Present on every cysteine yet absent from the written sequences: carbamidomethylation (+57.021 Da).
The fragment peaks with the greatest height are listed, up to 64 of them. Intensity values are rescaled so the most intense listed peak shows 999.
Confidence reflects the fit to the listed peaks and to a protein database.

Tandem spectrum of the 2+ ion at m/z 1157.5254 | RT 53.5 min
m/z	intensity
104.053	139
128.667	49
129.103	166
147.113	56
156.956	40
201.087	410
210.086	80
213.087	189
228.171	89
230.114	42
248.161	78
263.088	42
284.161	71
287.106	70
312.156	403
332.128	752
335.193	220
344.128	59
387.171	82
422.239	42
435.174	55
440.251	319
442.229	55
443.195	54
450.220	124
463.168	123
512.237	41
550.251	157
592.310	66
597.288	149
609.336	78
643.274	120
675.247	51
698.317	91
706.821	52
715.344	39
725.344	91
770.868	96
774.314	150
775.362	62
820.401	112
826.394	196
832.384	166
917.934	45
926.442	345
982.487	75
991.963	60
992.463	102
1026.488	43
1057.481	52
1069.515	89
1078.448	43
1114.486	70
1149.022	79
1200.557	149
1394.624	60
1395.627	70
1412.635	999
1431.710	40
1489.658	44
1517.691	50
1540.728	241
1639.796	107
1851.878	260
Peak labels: 147.113: y1 +K, 248.161: y2 +T, 335.193: y3 +S, 450.220: y4 +D, 597.288: y5 +F, 725.344: y6 +Q, 826.394: y7 +T, 982.487: y9 +GV, 1069.515: y10 +S, 1200.557: y11 +M, 1412.635: y13 +PD, 706.821: y13²⁺, 1540.728: y14 +K, 770.868: y14²⁺, 1639.796: y15 +V, 820.401: y15²⁺, 1851.878: y17 +PD, 926.442: y17²⁺, 991.963: y18²⁺ +M, 1057.481: y19²⁺ +M, 201.087: b2 +AE, 332.128: b3 +M, 463.168: b4 +M, 675.247: b6 +PD, 774.314: b7 +V, 1114.486: b10 +KPD, 129.103: y1-H2O, 1394.624: y13-H2O, 917.934: y17-NH3²⁺, 435.174: a4, 213.087: internal-PD, 228.171: internal-VK, 230.114: internal-TQ, 263.088: internal-MM, 312.156: internal-PDV, 344.128: internal-MPD, 440.251: internal-PDVK, 443.195: internal-MPDV, 104.053: Imm-M, 992.463: y18²⁺ 13C, 1395.627: y13-H2O 13C
Peptide: AEMMPDVKPDMSGVTQFDSTK
Match confidence: near certain
Other possibilities: none found
Formula: C97H156N24O35S3; Monoisotopic mass: 2313.0327 Da; Measured neutral mass: 2313.036 Da; Residues the ladder does not order: A1-E2, P5-D6, P9-D10, G13-V14

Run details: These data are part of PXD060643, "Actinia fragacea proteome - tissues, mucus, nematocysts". This one is from Actinia fragacea. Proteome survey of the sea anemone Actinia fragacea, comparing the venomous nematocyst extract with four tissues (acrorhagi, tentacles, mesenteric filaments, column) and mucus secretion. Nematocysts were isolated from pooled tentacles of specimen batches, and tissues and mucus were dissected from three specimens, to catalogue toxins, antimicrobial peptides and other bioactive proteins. Experimental condition: extract: SDT buffer protein extract, trypsin digest. Digestion: trypsin. Measured on Q Exactive HF (HCD).